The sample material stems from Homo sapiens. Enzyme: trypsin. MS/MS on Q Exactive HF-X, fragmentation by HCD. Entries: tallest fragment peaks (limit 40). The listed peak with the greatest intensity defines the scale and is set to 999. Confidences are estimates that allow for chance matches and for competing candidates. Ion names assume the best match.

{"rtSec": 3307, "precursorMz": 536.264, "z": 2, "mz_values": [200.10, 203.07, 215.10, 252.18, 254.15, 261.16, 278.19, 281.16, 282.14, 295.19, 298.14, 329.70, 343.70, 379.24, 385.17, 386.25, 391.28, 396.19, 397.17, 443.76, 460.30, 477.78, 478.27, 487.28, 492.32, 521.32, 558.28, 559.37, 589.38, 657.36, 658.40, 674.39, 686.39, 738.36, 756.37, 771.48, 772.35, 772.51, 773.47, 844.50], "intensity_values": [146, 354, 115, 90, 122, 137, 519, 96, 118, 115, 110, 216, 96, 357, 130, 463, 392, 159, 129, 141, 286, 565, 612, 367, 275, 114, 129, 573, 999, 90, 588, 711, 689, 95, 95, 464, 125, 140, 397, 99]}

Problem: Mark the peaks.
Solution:
y5 589.38
y6-H3PO4 658.40
y2 278.19
y7-H3PO4 771.48
y7-H3PO4++ 386.25
precursor-H3PO4++ 487.28
y3 379.24
b2 203.07
y4 492.32
y6-H3PO4++ 329.70
y8-H3PO4++ 443.76
y2-NH3 261.16
b4-H3PO4 385.17
y5++ 295.19
b3-H2O 298.14
y6-H2O 738.36

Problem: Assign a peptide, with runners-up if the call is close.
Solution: SDIS(+79.97)PLTPR(+6.02)
Conf.: very high, 99%
Runners-up: none

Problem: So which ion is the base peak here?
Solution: What appears at m/z 589.38 is y5, namely the last 5 residues (PLTPR), charge 1+.